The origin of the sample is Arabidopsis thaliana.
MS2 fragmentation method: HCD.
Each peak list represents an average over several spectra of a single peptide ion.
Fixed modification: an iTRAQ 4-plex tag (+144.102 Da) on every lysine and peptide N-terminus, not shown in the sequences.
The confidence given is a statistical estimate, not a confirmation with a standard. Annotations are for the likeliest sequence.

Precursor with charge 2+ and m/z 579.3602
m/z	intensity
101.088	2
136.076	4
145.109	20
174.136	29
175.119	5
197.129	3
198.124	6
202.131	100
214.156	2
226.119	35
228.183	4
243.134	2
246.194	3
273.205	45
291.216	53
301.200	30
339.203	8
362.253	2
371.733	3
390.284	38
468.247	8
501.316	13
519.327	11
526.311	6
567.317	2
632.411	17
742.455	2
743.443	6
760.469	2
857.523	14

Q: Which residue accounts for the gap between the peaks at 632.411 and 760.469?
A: The spacing comes out at 128.058. That corresponds to glutamine (Q), residue mass 128.059.

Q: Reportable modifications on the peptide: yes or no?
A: Modifications to report: none.

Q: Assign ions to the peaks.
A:
m/z 202.131: b1
m/z 291.216: y1
m/z 273.205: a2
m/z 390.284: y2
m/z 226.119: PQ internal
m/z 301.200: b2
m/z 174.136: a1
m/z 145.109: tag ion
m/z 632.411: y4
m/z 857.523: y6
m/z 501.316: y3-H2O
m/z 519.327: y3
m/z 339.203: PQI internal
m/z 468.247: PQIE internal
m/z 526.311: b4
m/z 743.443: y5-NH3
m/z 198.124: PQ-CO internal
m/z 371.733: y5-H2O²⁺
m/z 197.129: VP internal
m/z 760.469: y5
m/z 243.134: IE internal
m/z 742.455: y5-H2O
m/z 567.317: PQIEV internal

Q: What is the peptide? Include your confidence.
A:
#1 GVPQIEVK: near certain, 99%

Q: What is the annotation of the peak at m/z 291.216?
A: m/z 291.216 is assigned as y1, that is, the last residue (K), charge 1+.

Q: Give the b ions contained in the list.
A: b1, b2 and b4.